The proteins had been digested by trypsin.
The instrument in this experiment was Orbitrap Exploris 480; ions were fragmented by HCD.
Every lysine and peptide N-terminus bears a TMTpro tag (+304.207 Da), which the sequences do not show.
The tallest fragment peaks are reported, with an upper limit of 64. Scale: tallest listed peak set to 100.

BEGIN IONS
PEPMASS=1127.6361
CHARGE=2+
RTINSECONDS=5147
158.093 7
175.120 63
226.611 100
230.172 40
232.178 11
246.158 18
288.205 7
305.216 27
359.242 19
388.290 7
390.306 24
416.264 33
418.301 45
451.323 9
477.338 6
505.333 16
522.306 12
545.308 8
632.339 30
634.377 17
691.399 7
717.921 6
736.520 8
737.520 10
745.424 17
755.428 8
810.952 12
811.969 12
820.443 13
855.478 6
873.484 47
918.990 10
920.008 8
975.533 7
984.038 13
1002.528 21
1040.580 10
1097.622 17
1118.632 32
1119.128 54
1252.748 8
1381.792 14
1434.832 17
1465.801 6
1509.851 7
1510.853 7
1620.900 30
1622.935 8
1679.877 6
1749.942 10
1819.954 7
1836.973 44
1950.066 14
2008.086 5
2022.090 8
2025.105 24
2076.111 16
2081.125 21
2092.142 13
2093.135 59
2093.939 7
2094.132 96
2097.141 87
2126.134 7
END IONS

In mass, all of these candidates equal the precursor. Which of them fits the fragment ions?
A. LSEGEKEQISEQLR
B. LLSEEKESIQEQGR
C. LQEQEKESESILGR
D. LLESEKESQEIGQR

Answer: A, LSEGEKEQISEQLR.

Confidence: confident
Peak labels: 158.093 [y1-NH3], 175.120 [y1], 288.205 [y2], 305.216 [whole tag], 390.306 [a1], 416.264 [y3], 418.301 [b1], 477.338 [a2], 505.333 [b2], 545.308 [y4], 632.339 [y5], 634.377 [b3], 691.399 [b4], 717.921 [y9(2+)], 745.424 [y6], 755.428 [b8(2+)], 810.952 [y11(2+)], 811.969 [b9(2+)], 820.443 [b5], 873.484 [y7], 918.990 [y13(2+)], 920.008 [b11(2+)], 975.533 [b12-NH3(2+)], 984.038 [b12(2+)], 1002.528 [y8], 1040.580 [b13(2+)], 1118.632 [precursor-H2O(2+)], 1119.128 [precursor-NH3(2+)], 1252.748 [b6], 1381.792 [b7], 1434.832 [y9], 1509.851 [b8], 1510.853 [b8 isotope], 1620.900 [y11], 1622.935 [b9], 1749.942 [y12], 1819.954 [y13-NH3], 1836.973 [y13]